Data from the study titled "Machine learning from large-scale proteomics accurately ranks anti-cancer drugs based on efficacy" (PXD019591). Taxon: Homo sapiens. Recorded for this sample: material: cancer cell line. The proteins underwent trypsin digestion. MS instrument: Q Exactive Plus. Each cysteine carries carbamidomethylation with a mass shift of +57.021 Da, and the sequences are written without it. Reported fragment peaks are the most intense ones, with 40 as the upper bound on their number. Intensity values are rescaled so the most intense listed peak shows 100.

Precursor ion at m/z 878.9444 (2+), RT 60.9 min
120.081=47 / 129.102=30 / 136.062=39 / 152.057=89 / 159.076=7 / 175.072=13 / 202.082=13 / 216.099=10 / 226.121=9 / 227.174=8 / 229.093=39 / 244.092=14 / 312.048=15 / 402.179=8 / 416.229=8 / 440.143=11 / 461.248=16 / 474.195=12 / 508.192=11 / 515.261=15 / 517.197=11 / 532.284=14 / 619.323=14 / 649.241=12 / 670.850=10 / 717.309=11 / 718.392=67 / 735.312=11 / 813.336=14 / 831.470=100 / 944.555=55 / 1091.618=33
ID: KNAFASVILFGTNNSSS
Posterior probability: 99%
Lower-ranked matches: none close
Mods: none | Error: -2.8 ppm | Bonds covered: 8 of 16 | Stretches of unproven order: K1-F4, G11-T12, N13-S17
Fragment assignments: imm F (120.081) | internal AS (159.076) | y2-H2O (175.072) | internal NS (202.082) | internal TN (216.099) | b2-NH3 (226.121) | internal IL (227.174) | internal NN (229.093) | b4 (461.248) | y5 (508.192) | b5-NH3 (515.261) | b5 (532.284) | b6 (619.323) | y7-NH3 (649.241) | b7 (718.392) | y8 (813.336) | b8 (831.470) | b9 (944.555) | b10 (1091.618)